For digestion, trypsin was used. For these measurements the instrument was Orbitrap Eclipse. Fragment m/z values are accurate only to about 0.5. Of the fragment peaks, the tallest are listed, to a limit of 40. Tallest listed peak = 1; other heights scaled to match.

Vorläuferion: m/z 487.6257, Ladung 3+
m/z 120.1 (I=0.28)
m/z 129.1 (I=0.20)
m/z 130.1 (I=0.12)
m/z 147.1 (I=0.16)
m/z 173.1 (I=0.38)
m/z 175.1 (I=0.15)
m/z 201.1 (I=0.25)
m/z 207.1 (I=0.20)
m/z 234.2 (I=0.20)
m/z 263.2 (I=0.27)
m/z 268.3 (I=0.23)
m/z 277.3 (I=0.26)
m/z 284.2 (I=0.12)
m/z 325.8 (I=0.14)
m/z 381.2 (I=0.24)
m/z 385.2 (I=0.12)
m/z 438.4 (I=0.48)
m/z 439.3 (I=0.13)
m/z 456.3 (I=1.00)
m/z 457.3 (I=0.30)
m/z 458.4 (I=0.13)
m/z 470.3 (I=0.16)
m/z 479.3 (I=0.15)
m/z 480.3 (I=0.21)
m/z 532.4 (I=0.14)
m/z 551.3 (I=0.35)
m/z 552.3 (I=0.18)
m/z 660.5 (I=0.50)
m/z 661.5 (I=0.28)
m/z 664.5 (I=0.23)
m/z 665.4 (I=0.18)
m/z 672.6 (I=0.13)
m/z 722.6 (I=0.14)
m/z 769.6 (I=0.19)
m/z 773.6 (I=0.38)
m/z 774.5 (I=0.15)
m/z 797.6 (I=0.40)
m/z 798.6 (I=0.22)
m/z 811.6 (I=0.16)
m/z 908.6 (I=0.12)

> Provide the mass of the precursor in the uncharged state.
Evaluating 3 × (m/z − 1.00728) gives 1459.855 Da.

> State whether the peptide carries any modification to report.
No, none to report.

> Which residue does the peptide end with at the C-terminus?
Lysine (K)

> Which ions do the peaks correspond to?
{"147.1": "y1 +K", "234.2": "y2 +S", "381.2": "y3 +F", "480.3": "y4 +V", "551.3": "y5 +A", "664.5": "y6 +I", "811.6": "y7 +F", "908.6": "y8 +P", "277.3": "b5(2+)", "325.8": "b6(2+) +P", "797.6": "b7 +F", "438.4": "b4-18", "129.1": "a1 or y1-18", "456.3": "b4 or b8(2+)", "120.1": "immonium F", "798.6": "b7 M+1"}

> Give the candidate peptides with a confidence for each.
RLVSPPFIAVFSK [0.99]

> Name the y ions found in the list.
y1, y2, y3, y4, y5, y6, y7 and y8.

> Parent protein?
protein disulfide-isomerase (TGME49_224060, A0A125YVC1), residues 279 to 291.